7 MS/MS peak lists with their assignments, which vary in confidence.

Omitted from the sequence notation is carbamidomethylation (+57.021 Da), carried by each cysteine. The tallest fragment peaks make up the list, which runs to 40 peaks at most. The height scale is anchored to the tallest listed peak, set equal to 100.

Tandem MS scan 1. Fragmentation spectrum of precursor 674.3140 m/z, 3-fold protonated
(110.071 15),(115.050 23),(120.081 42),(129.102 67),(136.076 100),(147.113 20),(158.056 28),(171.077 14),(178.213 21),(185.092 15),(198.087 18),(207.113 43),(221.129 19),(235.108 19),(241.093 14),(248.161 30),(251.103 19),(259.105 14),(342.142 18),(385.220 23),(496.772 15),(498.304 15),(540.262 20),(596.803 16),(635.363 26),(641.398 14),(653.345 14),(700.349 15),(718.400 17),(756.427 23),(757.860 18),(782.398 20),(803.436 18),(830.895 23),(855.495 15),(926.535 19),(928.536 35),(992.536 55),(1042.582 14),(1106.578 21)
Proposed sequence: no confident match

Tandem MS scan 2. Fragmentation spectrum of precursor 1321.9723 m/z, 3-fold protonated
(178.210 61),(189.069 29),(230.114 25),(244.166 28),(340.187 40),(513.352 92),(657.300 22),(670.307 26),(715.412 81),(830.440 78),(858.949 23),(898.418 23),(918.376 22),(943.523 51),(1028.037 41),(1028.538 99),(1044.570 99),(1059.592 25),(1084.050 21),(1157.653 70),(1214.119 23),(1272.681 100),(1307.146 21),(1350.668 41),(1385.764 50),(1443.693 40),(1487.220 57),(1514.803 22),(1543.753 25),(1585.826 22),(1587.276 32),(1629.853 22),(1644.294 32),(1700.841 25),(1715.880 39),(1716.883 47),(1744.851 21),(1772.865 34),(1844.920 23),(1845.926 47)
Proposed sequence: GMTQGSLNSLSGESGELEEPIESN(deam)EIDLTIDSDLRPK selected as M+2
Certainty: 90%
Mods: deamidation on N24
Monoisotopic mass: 3960.8634 Da
Bonds covered: 25 of 36
Fragment annotation:
189.069 b2
230.114 int TQ
244.166 y2
340.187 int EPI
513.352 y4
657.300 b7-H2O
715.412 y6
830.440 y7
858.949 y15(2+)
943.523 y8
1028.538 y18(2+)
1044.570 y9
1084.050 y19-H2O(2+)
1157.653 y10
1214.119 y21(2+)
1272.681 y11
1307.146 y23(2+)
1350.668 y24(2+)
1385.764 y12
1443.693 y26(2+)
1487.220 y27(2+)
1514.803 y13
1543.753 y28(2+)
1587.276 y29(2+)
1629.853 y14
1644.294 y30(2+)
1700.841 y31(2+)
1716.883 y15
1772.865 y33(2+)
1845.926 y16

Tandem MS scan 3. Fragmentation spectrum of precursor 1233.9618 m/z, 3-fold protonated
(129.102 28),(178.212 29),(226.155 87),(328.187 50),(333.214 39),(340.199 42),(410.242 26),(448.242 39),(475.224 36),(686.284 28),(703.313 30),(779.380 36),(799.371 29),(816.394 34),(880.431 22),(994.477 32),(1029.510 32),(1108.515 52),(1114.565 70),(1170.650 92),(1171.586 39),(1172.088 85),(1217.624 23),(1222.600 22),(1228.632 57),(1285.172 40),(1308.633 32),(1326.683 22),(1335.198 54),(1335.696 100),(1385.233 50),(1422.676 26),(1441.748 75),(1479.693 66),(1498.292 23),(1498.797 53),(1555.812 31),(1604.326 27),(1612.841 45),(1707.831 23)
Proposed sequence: no peptide assigned

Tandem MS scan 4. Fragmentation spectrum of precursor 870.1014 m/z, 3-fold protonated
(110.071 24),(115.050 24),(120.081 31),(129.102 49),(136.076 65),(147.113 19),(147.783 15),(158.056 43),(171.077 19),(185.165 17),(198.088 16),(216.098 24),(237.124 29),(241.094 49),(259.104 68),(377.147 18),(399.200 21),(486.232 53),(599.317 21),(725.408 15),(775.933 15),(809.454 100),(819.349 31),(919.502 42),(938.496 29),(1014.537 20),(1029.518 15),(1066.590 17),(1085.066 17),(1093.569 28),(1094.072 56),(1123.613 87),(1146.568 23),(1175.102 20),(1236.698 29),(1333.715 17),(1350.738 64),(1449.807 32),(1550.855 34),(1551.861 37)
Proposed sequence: no confident match

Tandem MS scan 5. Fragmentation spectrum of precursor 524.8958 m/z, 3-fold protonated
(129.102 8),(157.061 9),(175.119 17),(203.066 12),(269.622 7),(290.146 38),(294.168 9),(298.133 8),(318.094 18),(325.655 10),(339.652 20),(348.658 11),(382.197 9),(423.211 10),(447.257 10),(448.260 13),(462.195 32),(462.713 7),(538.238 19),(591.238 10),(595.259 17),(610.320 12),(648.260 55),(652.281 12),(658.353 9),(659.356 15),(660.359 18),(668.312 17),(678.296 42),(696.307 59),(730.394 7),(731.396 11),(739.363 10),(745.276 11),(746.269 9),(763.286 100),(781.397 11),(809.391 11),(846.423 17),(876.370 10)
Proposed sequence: RHEN(deam)GTIN(deam)GEGDDR selected as M+1
Certainty: 99%
Mods: deamidation on N4 and deamidation on N8
Monoisotopic mass: 1570.6608 Da
Bonds covered: 11 of 13
Fragment annotation:
175.119 y1
269.622 b4(2+)
290.146 y2
294.168 b2
298.133 b5(2+)
339.652 b6-H2O(2+)
348.658 b6(2+)
423.211 b3
462.195 y4
462.713 b8(2+)
538.238 b4
591.238 y5
595.259 b5
648.260 y6
668.312 a6
678.296 b6-H2O
696.307 b6
745.276 y7-H2O
746.269 y7-H2O 13C
763.286 y7
781.397 a7
809.391 b7
876.370 y8

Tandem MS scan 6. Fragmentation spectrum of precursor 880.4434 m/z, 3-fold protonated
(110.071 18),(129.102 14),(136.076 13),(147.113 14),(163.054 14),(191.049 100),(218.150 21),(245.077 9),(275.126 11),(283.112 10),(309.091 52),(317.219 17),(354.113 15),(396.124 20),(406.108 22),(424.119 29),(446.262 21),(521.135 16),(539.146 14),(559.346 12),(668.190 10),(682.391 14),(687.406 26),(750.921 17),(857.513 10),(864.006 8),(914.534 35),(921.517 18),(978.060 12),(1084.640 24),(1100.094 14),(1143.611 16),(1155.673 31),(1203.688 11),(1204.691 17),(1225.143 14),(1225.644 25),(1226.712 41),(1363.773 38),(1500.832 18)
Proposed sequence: (ac)-M(ox)YSDEIDIIHHAAGLGGIGAIEVAK selected as M+1
Certainty: 99%
Mods: acetylation on the N-terminus and oxidation on M1
Monoisotopic mass: 2637.3109 Da
Bonds covered: 19 of 24
Fragment annotation:
110.071 H immonium
129.102 y1-H2O
136.076 Y immonium
147.113 y1
218.150 y2
245.077 int DE
275.126 int HH
317.219 y3
446.262 y4
559.346 y5
682.391 y15(2+)
687.406 y7
750.921 y16(2+)
857.513 y9
864.006 y18(2+)
914.534 y10
921.517 y19(2+)
978.060 y20(2+)
1084.640 y12
1100.094 y22(2+)
1143.611 y23(2+)
1155.673 y13
1225.143 y24(2+)
1225.644 y24(2+) 13C
1226.712 y14
1363.773 y15
1500.832 y16

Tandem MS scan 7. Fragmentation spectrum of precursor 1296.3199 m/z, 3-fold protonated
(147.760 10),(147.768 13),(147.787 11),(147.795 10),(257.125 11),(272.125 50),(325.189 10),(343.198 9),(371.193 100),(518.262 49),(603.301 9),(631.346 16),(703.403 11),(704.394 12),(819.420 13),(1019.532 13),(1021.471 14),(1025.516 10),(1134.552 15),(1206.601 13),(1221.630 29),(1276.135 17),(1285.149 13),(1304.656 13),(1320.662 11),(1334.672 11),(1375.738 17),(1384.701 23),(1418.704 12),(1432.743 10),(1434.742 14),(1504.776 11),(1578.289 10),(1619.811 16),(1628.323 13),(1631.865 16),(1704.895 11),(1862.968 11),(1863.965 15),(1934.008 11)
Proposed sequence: no reliable match

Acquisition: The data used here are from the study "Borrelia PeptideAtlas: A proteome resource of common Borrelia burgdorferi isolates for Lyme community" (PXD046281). The analysed material came from Borreliella burgdorferi. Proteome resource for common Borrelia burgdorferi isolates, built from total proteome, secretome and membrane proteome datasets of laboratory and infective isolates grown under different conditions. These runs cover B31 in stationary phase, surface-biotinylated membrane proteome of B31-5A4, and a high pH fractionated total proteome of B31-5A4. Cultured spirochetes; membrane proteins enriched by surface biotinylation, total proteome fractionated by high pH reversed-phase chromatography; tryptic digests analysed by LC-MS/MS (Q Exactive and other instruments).